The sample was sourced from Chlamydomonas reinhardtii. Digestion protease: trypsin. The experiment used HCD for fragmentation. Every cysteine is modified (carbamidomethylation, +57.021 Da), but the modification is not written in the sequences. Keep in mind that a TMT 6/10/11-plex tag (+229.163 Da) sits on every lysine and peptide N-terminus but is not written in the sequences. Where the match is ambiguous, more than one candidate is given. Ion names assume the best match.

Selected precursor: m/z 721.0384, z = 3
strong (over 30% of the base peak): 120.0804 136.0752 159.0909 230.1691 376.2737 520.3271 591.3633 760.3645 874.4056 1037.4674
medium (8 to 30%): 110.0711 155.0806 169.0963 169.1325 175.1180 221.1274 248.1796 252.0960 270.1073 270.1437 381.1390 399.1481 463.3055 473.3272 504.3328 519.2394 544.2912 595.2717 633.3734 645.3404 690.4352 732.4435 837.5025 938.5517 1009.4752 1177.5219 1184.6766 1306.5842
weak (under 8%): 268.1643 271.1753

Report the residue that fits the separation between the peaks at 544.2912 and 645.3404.
The residue matching the gap of 101.0492 is threonine (T), residue mass 101.0477.

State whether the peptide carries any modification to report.
No, nothing to report.

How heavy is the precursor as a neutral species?
The expression (m/z − 1.00728) × 3 evaluates to 2160.093 Da.

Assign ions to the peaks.
- y1 +K, 376.27
- y2 +S, 463.31
- y3 +G, 520.33
- y4 +A, 591.36
- y5 +V, 690.44
- y6 +F, 837.50
- y7 +T, 938.55
- b3 +GEQ, 544.29
- b4 +T, 645.34
- b5 +D, 760.36
- b6 +N, 874.41
- b7 +Y, 1037.47
- b9-H2O, 1306.58
- a7, 1009.48
- immonium F, 120.08
- immonium Y, 136.08
- immonium W, 159.09
- cleaved tag, 230.17

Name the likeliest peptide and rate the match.
GEQTDNYWTFVAGSK (confidence 99%)